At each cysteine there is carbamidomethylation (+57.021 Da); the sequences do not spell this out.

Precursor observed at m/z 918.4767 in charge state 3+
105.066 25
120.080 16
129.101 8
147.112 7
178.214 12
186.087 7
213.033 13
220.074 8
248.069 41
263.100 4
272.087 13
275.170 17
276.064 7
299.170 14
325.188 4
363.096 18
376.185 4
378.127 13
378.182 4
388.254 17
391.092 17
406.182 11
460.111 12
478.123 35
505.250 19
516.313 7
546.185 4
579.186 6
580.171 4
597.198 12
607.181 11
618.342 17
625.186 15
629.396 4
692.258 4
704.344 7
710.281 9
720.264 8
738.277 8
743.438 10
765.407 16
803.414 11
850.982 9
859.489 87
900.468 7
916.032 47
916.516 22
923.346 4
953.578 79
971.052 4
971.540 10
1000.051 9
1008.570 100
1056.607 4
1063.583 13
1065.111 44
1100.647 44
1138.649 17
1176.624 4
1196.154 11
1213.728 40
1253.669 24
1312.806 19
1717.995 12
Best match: SCDDFLGQLPNGHVLFPLNLQLGAK
ID confidence: 0.99
Modified residues: only the fixed ones
Matched intensity: 85%
Bond coverage: 17 of 24
Interpreted peaks:
105.066 25 unknown
120.080 16 imm. F
129.101 8 y(1)-H2O
147.112 7 y(1)
178.214 12 unknown
186.087 7 internal GQ
213.033 13 unknown
220.074 8 a(2)
248.069 41 b(2)
263.100 4 internal DF
272.087 13 unknown
275.170 17 y(3)
276.064 7 internal CD
299.170 14 internal LGQ
325.188 4 internal LPN
363.096 18 b(3)
376.185 4 internal DFL
378.127 13 internal DDF
378.182 4 unknown
388.254 17 y(4)
391.092 17 internal CDD
406.182 11 internal PNGH
460.111 12 b(4)-H2O
478.123 35 b(4)
505.250 19 internal PNGHV
516.313 7 y(5)
546.185 4 unknown
579.186 6 unknown
580.171 4 unknown
597.198 12 a(5)
607.181 11 b(5)-H2O
618.342 17 internal PNGHVL
625.186 15 b(5)
629.396 4 y(6)
692.258 4 unknown
704.344 7 unknown
710.281 9 a(6)
720.264 8 b(6)-H2O
738.277 8 b(6)
743.438 10 y(7)
765.407 16 unknown
803.414 11 unknown
850.982 9 y(16)-NH3^2+
859.489 87 y(16)^2+
900.468 7 unknown
916.032 47 y(17)^2+
916.516 22 unknown
923.346 4 b(8)
953.578 79 y(9)
971.052 4 unknown
971.540 10 y(18)-NH3^2+
1000.051 9 y(19)-NH3^2+
1008.570 100 y(19)^2+
1056.607 4 y(20)-NH3^2+
1063.583 13 unknown
1065.111 44 y(20)^2+
1100.647 44 y(10)
1138.649 17 y(21)^2+
1176.624 4 unknown
1196.154 11 y(22)^2+
1213.728 40 y(11)
1253.669 24 y(23)^2+
1312.806 19 y(12)
1717.995 12 y(16)

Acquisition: Sample details: run type: standard; material: synthetic tryptic peptide pool. The instrument was Orbitrap Fusion ETD, and the fragmentation method was HCD. Source: synthetic peptides.